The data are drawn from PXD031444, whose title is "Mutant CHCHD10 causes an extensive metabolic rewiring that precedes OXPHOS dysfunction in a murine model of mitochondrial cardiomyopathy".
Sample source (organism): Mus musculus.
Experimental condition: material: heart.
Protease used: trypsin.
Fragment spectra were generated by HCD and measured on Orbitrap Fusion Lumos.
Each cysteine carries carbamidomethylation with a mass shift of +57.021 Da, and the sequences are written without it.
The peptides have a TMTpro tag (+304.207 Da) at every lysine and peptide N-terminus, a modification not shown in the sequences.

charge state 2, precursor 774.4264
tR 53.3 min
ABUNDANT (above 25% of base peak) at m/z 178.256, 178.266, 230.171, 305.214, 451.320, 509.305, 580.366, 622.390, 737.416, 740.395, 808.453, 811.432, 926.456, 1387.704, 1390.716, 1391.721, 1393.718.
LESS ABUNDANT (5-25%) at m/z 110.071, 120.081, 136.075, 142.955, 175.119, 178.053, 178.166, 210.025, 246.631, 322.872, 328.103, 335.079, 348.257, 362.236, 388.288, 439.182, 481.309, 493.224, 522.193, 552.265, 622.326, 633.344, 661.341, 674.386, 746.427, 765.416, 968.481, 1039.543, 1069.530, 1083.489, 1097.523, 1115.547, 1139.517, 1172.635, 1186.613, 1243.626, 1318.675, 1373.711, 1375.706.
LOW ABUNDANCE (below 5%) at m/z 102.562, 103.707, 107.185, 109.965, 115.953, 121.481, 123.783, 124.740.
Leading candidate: GFLDACEK
Certainty: 99%
Share of listed intensity explained: 44%
Bond coverage: 7 of 7
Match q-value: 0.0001
From protein: Elongation factor G, mitochondrial (Gfm1, Q8K0D5)
Protein's organism: Mus musculus
Neutral mass: 1546.838 Da
Peak assignments: 737.416 [b4], 811.432 [y4], 451.320 [y1], 740.395 [y3], 509.305 [b2], 808.453 [b5], 926.456 [y5], 580.366 [y2], 305.214 [tag ion], 622.390 [b3], 362.236 [b1], 968.481 [b6], 1097.523 [b7], 481.309 [a2], 1186.613 [y7], 1039.543 [y6], 765.416 [parent-H2O++], 120.081 [immonium F], 1069.530 [a7]